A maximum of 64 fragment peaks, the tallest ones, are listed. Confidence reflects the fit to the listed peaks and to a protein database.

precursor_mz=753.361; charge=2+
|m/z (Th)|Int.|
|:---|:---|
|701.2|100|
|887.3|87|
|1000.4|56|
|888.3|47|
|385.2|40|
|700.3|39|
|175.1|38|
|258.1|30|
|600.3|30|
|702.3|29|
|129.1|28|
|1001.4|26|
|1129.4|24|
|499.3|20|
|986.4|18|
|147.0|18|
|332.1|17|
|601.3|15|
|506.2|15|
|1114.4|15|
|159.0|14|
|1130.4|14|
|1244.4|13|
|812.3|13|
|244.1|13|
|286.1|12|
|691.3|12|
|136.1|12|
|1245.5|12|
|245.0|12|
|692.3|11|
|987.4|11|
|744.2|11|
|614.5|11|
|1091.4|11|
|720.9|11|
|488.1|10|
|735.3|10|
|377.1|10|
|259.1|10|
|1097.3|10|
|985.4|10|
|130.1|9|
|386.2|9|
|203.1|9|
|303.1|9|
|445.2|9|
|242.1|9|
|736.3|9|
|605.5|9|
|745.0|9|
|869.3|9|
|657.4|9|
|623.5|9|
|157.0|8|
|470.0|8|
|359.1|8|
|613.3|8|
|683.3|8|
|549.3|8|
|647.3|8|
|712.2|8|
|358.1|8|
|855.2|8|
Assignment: SSSDELE[Carbamidomethyl]TTNPIR (75%)
Observed mass: 1504.707 Da
Fragment ions:
a2: 147.0
b2-H2O or y1-H2O: 157.0
y1 or b2: 175.1
b3-H2O: 244.1
b4-H2O: 359.1
b4: 377.1
y3: 385.2
y3 M+1: 386.2
b5-H2O: 488.1
y4: 499.3
b5: 506.2
y5: 600.3
y5 M+1: 601.3
y6-H2O: 683.3
y6: 701.2
y6 M+1: 702.3
precursor-H2O++: 744.2
y7: 887.3
y7 M+1: 888.3
y8: 1000.4
y8 M+1: 1001.4
y9: 1129.4
y9 M+1: 1130.4
y10: 1244.4
y10 M+1: 1245.5

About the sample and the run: The origin of the sample is Exaiptasia diaphana. Experimental condition: material: host tissue fraction (symbionts removed). Protease used: trypsin. The fragmentation method was HCD, and the measurements were made on Orbitrap Fusion Lumos. Fragment m/z values are accurate only to about 0.5.